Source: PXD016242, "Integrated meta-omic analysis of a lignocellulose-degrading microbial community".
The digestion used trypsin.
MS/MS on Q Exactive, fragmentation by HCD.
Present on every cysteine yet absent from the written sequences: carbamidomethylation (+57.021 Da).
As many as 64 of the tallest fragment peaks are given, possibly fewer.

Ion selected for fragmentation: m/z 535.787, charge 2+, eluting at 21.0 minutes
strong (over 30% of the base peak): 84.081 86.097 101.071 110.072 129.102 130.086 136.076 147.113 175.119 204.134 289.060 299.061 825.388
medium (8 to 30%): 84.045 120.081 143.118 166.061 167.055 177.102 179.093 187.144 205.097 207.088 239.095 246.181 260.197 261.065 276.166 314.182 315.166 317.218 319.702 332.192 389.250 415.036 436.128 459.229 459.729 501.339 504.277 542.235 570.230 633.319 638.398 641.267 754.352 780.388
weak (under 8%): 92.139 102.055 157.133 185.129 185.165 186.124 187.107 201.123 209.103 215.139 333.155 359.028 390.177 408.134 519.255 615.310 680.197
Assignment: (pyro)-QGTYHALAVK (prob. 99%)
Calculated mass: 1069.5556 Da
Intensity explained: 51%
Bond coverage: 6 of 9
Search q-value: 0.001
Protein: NurA domain-containing protein (COPRO5265_0608, B5Y866)
Residues: 180-189
Protein's organism: Coprothermobacter proteolyticus
Precursor neutral mass: 1069.559 Da
Order taken from the database: Q1-Y4
Identified fragments:
| m/z | ion |
|---|---|
| 84.045 | a1 |
| 84.081 | imm K-NH3 |
| 86.097 | imm L/I |
| 101.071 | imm Q |
| 110.072 | imm H |
| 129.102 | y1-H2O |
| 130.086 | y1-NH3 |
| 136.076 | imm Y |
| 147.113 | y1 |
| 246.181 | y2 |
| 317.218 | y3 |
| 319.702 | y6++ |
| 501.339 | y5 |
| 542.235 | a5 |
| 570.230 | b5 |
| 638.398 | y6 |
| 641.267 | b6 |
| 754.352 | b7 |
| 825.388 | b8 |